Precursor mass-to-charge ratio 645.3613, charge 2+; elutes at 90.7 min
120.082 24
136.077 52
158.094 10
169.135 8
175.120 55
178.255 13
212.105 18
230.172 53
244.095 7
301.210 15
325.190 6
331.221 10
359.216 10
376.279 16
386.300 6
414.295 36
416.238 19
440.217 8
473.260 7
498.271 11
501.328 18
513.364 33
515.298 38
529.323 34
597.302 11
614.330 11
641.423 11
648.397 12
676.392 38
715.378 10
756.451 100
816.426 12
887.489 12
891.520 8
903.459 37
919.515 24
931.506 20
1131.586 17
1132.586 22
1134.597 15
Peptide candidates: {"(tmt)-EGLFPNLDR": "99%"}
Modified residues: a TMT 6/10/11-plex tag on the N-terminus
Precursor error: +7.9 ppm
Backbone bonds with an ion: 6 of 8
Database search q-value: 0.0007
Source protein: Transcriptional regulator, MerR family (Dhaf_3923, B8FSF0)
Position in protein: 26-34
Taxon: Desulfitobacterium hafniense
Neutral mass: 1288.708 Da
Annotated peaks: 120.08 = imm. F; 158.09 = y1-NH3; 175.12 = y1; 230.17 = intact tag; 325.19 = internal-PNL; 331.22 = a1; 359.22 = b1; 416.24 = b2; 440.22 = internal-PNLD; 501.33 = a3; 529.32 = b3; 597.30 = y5-NH3; 614.33 = y5; 648.40 = a4; 676.39 = b4; 887.49 = b6; 931.51 = y8

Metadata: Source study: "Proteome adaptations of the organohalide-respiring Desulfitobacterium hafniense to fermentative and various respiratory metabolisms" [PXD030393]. Taxonomy: Desulfitobacterium hafniense DCB-2. Experimental condition: strain: DCB-2; material: cells; extract: OFF-Gel peptide fraction; fraction: 01. Enzyme used for proteolysis: trypsin. The measurements used Orbitrap Fusion Lumos as the mass spectrometer and HCD for fragmentation.